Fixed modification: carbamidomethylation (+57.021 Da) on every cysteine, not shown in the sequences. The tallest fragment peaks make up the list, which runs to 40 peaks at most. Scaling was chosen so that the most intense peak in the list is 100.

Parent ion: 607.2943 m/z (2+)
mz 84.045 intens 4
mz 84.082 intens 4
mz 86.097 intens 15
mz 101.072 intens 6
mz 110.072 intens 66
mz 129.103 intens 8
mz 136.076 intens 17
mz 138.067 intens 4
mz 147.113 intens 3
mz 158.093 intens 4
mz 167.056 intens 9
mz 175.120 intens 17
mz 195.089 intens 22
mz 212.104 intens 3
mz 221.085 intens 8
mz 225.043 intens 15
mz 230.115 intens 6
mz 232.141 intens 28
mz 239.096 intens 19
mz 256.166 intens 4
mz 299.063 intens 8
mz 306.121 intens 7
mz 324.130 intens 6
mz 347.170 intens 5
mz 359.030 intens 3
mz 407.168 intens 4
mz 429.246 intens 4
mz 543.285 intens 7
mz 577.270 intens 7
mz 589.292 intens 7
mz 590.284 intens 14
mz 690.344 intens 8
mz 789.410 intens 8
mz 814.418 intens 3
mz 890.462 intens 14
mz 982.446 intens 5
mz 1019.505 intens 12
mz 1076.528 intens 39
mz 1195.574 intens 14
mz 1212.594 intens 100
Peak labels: E-H2O immonium (84.045); L/I immonium (86.097); H immonium (110.072); y1-NH3 (158.093); y1 (175.120); b2 (195.089); y2 (232.141); b3-H2O (306.121); b3 (324.130); y3 (347.170); b4-H2O (407.168); y5 (589.292); y6 (690.344); y7 (789.410); y8 (890.462); b9 (982.446); y9 (1019.505); y10 (1076.528)
First choice: HGETVTLEDGR, confident, 99%
Modified residues: none
Chemical formula: C49H80N16O20
Calculated mass: 1212.5735 Da
Precursor mass error: +0.5 ppm
Bonds covered: 9 of 10
From protein: Ribonuclease BN (rbn, A0ABD0BUL8)
Taxon: Enterobacter cloacae

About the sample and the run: Sample source (organism): Enterobacter cloacae. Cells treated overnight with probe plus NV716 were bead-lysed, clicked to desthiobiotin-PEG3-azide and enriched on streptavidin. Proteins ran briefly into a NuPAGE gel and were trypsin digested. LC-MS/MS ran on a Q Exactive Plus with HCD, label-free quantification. The sample: strain: ATCC 23355; material: cell lysate; extract: streptavidin enrichment of click-labelled proteins. The protease here was trypsin. Data were collected on Q Exactive Plus. Fragments with a clear isotope pattern were recalculated as singly charged ions.